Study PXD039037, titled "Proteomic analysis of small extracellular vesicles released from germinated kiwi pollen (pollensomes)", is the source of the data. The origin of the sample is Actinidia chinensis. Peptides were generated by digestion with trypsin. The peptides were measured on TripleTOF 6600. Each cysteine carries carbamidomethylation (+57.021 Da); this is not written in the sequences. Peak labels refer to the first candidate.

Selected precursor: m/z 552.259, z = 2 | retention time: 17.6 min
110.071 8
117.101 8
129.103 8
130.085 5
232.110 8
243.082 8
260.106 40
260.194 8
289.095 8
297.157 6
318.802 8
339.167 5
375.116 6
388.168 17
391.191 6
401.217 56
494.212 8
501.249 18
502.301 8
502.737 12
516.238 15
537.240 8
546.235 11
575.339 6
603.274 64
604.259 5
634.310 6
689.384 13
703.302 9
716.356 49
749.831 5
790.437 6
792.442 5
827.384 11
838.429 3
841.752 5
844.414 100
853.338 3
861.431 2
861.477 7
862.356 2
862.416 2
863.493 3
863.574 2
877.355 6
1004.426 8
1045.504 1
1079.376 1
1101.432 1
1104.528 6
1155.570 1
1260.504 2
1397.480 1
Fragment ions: 401.217 (y_3 +PER) | 516.238 (y_4 +D) | 603.274 (y_5 +S) | 716.356 (y_6 +I) | 844.414 (y_7 +Q) | 260.106 (b_2 +VC) | 388.168 (b_3 +Q) | 501.249 (b_4 +I) | 703.302 (b_6 +SD) | 827.384 (y_7-NH3) | 494.212 (y_8-NH3²⁺) | 232.110 (a_2) | 289.095 (int. CQ)
Candidate sequences: {"VCQISDPER": "firm"}
Modifications: only the fixed ones
Monoisotopic mass: 1102.5077 Da
Backbone bonds with an ion: 5 of 8
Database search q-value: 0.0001